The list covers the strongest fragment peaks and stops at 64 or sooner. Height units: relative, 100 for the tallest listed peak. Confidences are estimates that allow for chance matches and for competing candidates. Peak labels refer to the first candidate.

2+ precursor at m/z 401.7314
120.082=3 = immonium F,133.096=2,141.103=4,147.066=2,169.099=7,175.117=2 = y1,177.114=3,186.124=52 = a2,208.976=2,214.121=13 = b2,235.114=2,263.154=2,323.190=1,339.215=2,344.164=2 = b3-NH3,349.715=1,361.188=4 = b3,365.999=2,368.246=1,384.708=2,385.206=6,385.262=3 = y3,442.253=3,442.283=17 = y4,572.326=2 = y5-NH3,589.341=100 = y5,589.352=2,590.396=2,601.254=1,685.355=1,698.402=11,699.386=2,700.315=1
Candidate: NVFGPIR
Confidence: 80%
Precursor neutral mass: 801.448 Da

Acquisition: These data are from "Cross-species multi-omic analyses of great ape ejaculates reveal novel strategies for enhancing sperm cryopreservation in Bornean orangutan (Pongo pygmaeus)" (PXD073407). Species listed for the study: Pan troglodytes and Pongo pygmaeus. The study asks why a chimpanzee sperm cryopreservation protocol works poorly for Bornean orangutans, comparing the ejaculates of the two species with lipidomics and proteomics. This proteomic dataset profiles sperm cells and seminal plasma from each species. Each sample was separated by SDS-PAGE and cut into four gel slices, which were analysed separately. Experimental condition: material: seminal plasma. The proteins were cleaved with trypsin. Mass spectrometer used: Orbitrap Fusion.